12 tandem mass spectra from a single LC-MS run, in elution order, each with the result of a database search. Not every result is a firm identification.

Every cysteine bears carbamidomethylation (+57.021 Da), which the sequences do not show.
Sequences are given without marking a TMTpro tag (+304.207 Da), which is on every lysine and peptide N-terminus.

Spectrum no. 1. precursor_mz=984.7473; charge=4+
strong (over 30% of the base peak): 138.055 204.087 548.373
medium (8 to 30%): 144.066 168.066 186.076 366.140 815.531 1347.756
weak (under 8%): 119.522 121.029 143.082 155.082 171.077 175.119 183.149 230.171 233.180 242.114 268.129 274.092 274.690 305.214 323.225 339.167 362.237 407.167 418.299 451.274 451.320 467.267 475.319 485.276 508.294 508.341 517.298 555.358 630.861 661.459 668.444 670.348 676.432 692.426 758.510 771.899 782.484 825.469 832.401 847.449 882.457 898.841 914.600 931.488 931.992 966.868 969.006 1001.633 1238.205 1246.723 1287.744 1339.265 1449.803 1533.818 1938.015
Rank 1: none found
Observed mass: 3934.960 Da

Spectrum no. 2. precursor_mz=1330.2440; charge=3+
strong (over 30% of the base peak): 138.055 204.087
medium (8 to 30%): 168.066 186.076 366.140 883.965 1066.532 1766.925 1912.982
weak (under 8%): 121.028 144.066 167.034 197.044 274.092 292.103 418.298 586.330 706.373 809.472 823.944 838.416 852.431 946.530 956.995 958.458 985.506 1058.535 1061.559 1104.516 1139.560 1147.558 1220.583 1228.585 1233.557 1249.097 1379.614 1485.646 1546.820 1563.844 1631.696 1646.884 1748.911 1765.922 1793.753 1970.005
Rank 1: no confident match
Observed mass: 3987.710 Da

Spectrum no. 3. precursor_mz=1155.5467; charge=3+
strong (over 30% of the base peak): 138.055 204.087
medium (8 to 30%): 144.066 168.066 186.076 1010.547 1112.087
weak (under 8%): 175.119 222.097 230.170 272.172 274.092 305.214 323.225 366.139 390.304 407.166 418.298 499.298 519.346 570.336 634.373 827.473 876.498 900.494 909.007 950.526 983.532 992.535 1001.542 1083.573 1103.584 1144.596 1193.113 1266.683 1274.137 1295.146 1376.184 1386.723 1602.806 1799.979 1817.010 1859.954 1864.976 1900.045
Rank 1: ITDIEN[+1647.6132]GSLANIPR (confidence 90%)
Molecular formula: C136[13C]7H239N25[15N]2O70
Precursor error: +1.0 ppm
Explained intensity: 89%
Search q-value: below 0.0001
Protein match: Asporin (ASPN, Q9BXN1)
Location: 277-290
Observed mass: 3463.618 Da
Peak labels:
175.12  y1
272.17  y2
499.30  y4
570.34  y5
827.47  y8
418.30  b1
519.35  b2
634.37  b3
876.50  b5
390.30  a1
138.06  HexNAc fragment
144.07  HexNAc fragment
168.07  HexNAc-2H2O
186.08  HexNAc-H2O
204.09  HexNAc
366.14  HexHexNAc
909.01  Y0 2+
1010.55  Y1 2+
1083.57  Y1+Fuc 2+
1112.09  Y2 2+
1193.11  Y3 2+
1274.14  Y4 2+
1817.01  Y0
305.21  whole tag

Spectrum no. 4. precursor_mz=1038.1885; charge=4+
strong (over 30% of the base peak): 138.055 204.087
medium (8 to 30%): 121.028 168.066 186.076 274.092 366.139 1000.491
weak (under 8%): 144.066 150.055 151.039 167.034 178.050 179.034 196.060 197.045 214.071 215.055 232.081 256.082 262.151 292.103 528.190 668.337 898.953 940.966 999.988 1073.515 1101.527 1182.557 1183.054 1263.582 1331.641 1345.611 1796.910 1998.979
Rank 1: FENQTGFPPPDSR with an N-glycan of about 2353 Da, composition not settled, taking the precursor as the M+1 isotope peak (confidence 90%)
Observed mass: 4148.725 Da
Peak labels:
262.15  y2
668.34  y6
1101.53  y10
138.06  HexNAc fragment
144.07  HexNAc fragment
168.07  HexNAc-2H2O
186.08  HexNAc-H2O
204.09  HexNAc
366.14  HexHexNAc
528.19  Hex2HexNAc
999.99  Y1 2+
1182.56  Y3 2+
1263.58  Y4 2+
1998.98  Y1
1000.49  Y1 2+ M+1

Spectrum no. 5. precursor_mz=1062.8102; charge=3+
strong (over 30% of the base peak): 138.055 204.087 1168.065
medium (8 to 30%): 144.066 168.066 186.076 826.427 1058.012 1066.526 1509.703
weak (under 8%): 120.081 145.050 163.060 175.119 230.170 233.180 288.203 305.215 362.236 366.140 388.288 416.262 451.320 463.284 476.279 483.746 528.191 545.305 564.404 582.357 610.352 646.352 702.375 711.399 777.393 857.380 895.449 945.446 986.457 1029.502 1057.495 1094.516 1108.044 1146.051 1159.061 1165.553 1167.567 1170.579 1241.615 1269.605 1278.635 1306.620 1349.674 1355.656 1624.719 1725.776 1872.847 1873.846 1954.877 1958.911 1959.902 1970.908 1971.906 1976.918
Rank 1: GTFTDCALAN[+1054.3700]MTEQIR (confidence 90%)
Molecular formula: C123[13C]7H213N25[15N]2O60S2
Precursor error: +0.8 ppm
Explained intensity: 81%
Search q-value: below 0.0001
Protein match: Collagen alpha-2(VI) chain (COL6A2, P12110)
Location: 131-146
Observed mass: 3185.409 Da
Peak labels:
175.12  y1
288.20  y2
416.26  y3
545.31  y4
646.35  y5
777.39  y6
1306.62  y11
362.24  b1
463.28  b2
610.35  b3
711.40  b4
826.43  b5
986.46  b6
1057.50  b7
1170.58  b8
1241.62  b9
1355.66  b10
945.45  y8-NH3
582.36  a3
1029.50  a7
138.06  HexNAc fragment
144.07  HexNAc fragment
168.07  HexNAc-2H2O
186.08  HexNAc-H2O
204.09  HexNAc
366.14  HexHexNAc
528.19  Hex2HexNAc
1066.53  Y0 2+
1168.07  Y1 2+
1269.61  Y2 2+
120.08  imm(F)
305.22  whole tag

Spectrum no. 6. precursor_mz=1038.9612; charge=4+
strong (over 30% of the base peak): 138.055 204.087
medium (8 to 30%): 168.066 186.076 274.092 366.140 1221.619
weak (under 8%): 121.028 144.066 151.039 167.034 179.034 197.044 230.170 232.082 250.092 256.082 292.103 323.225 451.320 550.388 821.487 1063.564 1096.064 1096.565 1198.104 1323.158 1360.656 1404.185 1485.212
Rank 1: none found
Observed mass: 4151.816 Da

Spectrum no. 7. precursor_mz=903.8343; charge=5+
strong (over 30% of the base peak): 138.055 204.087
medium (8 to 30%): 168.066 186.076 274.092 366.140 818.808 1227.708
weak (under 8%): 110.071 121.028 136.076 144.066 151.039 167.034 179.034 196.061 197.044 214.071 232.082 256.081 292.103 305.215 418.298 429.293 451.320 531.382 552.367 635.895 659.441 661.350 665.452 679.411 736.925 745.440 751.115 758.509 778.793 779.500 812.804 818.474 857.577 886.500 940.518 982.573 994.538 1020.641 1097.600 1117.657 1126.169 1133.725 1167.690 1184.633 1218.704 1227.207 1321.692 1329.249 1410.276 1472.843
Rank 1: unknown
Observed mass: 4514.135 Da

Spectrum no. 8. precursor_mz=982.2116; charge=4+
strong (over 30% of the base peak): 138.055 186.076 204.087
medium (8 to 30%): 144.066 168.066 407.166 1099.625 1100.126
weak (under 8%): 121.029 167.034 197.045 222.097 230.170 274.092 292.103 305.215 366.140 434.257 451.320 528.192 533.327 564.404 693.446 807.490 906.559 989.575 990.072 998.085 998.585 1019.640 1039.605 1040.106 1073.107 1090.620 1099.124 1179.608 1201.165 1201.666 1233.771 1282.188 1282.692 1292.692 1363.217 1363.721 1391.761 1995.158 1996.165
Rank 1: EVNDTLLVNELK plus an N-glycan near 1931 Da; its composition is open (confidence 90%)
Observed mass: 3924.817 Da
Peak labels:
451.32  y1
564.40  y2
693.45  y3
807.49  y4
906.56  y5
1019.64  y6
1233.77  y8
434.26  b1
533.33  b2
138.06  HexNAc fragment
144.07  HexNAc fragment
168.07  HexNAc-2H2O
186.08  HexNAc-H2O
204.09  HexNAc
366.14  HexHexNAc
528.19  Hex2HexNAc
998.09  Y0 2+
1099.63  Y1 2+
1201.17  Y2 2+
1282.19  Y3 2+
1363.22  Y4 2+
1995.16  Y0
305.22  whole tag
998.59  Y0 2+ M+1
1100.13  Y1 2+ M+1
1201.67  Y2 2+ M+1
1282.69  Y3 2+ M+1
1363.72  Y4 2+ M+1
1996.17  Y0 M+1

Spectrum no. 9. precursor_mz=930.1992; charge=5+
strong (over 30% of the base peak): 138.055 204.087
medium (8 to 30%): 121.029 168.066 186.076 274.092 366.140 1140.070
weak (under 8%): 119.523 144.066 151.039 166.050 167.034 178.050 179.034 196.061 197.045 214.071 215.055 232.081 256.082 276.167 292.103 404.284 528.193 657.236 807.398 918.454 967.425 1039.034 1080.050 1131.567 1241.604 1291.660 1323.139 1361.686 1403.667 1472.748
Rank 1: VCQDCPLLAPLN[+2569.9046]DTR isolated at M+1 (confidence 90%)
Molecular formula: C179[13C]7H306N30[15N]2O99S2
Explained intensity: 85%
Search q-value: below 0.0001
Protein match: Alpha-2-HS-glycoprotein (AHSG, P02765)
Location: 145-159
Observed mass: 4645.960 Da (M+1 peak)
Peak labels:
276.17  y2
404.28  b1
807.40  b4
967.43  b5
1361.69  b9
138.06  HexNAc fragment
144.07  HexNAc fragment
168.07  HexNAc-2H2O
186.08  HexNAc-H2O
204.09  HexNAc
274.09  NeuAc-H2O
292.10  NeuAc
366.14  HexHexNAc
528.19  Hex2HexNAc
657.24  HexHexNAcNeuAc
1140.07  Y1 2+
1241.60  Y2 2+
1403.67  Y4 2+

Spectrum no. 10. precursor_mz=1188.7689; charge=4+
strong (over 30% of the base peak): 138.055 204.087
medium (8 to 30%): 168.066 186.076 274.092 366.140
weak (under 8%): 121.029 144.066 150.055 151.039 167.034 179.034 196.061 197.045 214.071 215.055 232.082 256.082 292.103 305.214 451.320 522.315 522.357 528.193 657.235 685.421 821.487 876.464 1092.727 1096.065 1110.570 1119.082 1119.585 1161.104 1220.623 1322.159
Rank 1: VDLEDFENNTAYAK, glycosylated (about 2515 Da of glycan, composition uncertain) (confidence 90%)
Observed mass: 4751.046 Da
Peak labels:
451.32  y1
522.36  y2
685.42  y3
876.46  b5
138.06  HexNAc fragment
144.07  HexNAc fragment
168.07  HexNAc-2H2O
186.08  HexNAc-H2O
204.09  HexNAc
366.14  HexHexNAc
528.19  Hex2HexNAc
1119.08  Y0 2+
1220.62  Y1 2+
1322.16  Y2 2+
305.21  whole tag
1119.59  Y0 2+ M+1

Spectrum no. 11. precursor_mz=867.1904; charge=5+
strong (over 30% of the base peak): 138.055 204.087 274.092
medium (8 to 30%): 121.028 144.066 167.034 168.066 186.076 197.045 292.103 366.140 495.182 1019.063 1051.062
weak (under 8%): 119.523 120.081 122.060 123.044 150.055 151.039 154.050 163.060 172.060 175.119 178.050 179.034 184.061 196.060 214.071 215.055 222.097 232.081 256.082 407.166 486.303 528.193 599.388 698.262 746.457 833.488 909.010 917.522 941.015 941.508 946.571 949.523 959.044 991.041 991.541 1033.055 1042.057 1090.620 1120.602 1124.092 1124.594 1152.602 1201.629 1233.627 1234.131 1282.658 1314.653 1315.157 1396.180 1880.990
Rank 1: M[+15.9949]IENGSLSFLPTLR, glycosylated (about 2434 Da of glycan, composition uncertain) (confidence 90%)
Observed mass: 4330.916 Da
Peak labels:
175.12  y1
486.30  y4
599.39  y5
746.46  y6
833.49  y7
946.57  y8
1090.62  y10
138.06  HexNAc fragment
144.07  HexNAc fragment
168.07  HexNAc-2H2O
186.08  HexNAc-H2O
204.09  HexNAc
274.09  NeuAc-H2O
292.10  NeuAc
366.14  HexHexNAc
528.19  Hex2HexNAc
949.52  Y0 2+
1051.06  Y1 2+
1124.09  Y1+Fuc 2+
1233.63  Y3 2+
1314.65  Y4 2+
120.08  imm(F)
1124.59  Y1+Fuc 2+ M+1
1234.13  Y3 2+ M+1
1315.16  Y4 2+ M+1

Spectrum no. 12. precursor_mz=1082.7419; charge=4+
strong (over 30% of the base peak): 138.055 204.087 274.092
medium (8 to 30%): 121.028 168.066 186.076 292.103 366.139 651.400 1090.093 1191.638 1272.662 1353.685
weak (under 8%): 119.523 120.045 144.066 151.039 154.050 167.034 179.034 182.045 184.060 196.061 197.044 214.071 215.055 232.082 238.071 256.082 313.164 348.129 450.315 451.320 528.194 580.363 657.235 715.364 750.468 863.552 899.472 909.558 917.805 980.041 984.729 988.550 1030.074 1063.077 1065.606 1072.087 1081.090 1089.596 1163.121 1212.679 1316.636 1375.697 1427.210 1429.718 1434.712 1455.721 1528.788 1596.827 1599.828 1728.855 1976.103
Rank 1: N[+2350.8304]MTLFSDLVAEK isolated at M+1 (confidence 90%)
Molecular formula: C166[13C]14H294N22[15N]4O91S
Explained intensity: 79%
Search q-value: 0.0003
Protein match: Collagen alpha-2(VI) chain (COL6A2, P12110)
Location: 785-796
Observed mass: 4326.938 Da (M+1 peak)
Peak labels:
451.32  y1
580.36  y2
651.40  y3
750.47  y4
863.55  y5
1065.61  y7
1212.68  y8
138.06  HexNAc fragment
144.07  HexNAc fragment
168.07  HexNAc-2H2O
186.08  HexNAc-H2O
204.09  HexNAc
274.09  NeuAc-H2O
292.10  NeuAc
366.14  HexHexNAc
528.19  Hex2HexNAc
657.24  HexHexNAcNeuAc
988.55  Y0 2+
1090.09  Y1 2+
1163.12  Y1+Fuc 2+
1191.64  Y2 2+
1272.66  Y3 2+
1353.69  Y4 2+
1434.71  Y5 2+
1976.10  Y0

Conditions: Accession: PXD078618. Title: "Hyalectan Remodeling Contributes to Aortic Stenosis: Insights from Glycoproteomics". The analysed material came from Homo sapiens. Sample details: material: aortic valve leaflet; extract: guanidine HCl extract, glycopeptide enriched (HILIC-Z); multiplexed groups: control valve, noncalcified and calcified regions of diseased valve, pooled reference. For digestion, trypsin was used. Which instrument and fragmentation? Orbitrap Ascend and HCD.